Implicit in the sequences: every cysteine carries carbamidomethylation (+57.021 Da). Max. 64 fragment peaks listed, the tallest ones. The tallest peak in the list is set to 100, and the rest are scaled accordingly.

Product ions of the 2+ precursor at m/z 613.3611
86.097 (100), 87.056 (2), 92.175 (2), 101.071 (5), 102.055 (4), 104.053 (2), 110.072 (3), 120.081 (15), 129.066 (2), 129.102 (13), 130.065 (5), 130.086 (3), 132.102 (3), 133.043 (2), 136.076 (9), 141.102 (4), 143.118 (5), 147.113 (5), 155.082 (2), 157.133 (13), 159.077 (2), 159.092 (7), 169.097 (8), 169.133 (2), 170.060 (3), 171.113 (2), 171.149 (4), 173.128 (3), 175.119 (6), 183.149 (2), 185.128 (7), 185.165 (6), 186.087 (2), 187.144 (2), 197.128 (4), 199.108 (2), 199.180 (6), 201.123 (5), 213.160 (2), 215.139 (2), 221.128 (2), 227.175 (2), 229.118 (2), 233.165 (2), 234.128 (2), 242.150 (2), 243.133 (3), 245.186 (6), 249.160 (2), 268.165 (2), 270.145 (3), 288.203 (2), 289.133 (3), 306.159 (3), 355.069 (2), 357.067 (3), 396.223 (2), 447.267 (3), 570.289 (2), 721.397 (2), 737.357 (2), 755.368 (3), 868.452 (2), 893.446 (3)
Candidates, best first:
1. QAGAIEGQLIII	90%
Modifications: none; Molecular formula: C55H96N14O17; Monoisotopic mass: 1224.7078 Da; Mass error: -0.1 ppm; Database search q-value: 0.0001; Protein match: Flagellar P-ring protein (flgI, B6EJG1); Order not fixed by the main ion series: Q1-E6, G7-Q8
Assigned peaks: 86.097 imm L/I, 101.071 a1, 102.055 imm E, 132.102 y1, 227.175 y2-H2O, 242.150 internal GAI, 245.186 y2, 570.289 b6, 737.357 b8-H2O, 755.368 b8, 868.452 b9

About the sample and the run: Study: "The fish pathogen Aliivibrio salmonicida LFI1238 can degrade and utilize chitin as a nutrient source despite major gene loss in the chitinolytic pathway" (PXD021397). The sample was obtained from Aliivibrio salmonicida LFI1238. The sample: strain: LFI1238; medium: minimal medium with 1% beta-chitin as sole carbon source; time: mid-exponential phase. The protease used was trypsin. The measurements used Q Exactive as the mass spectrometer and HCD for fragmentation.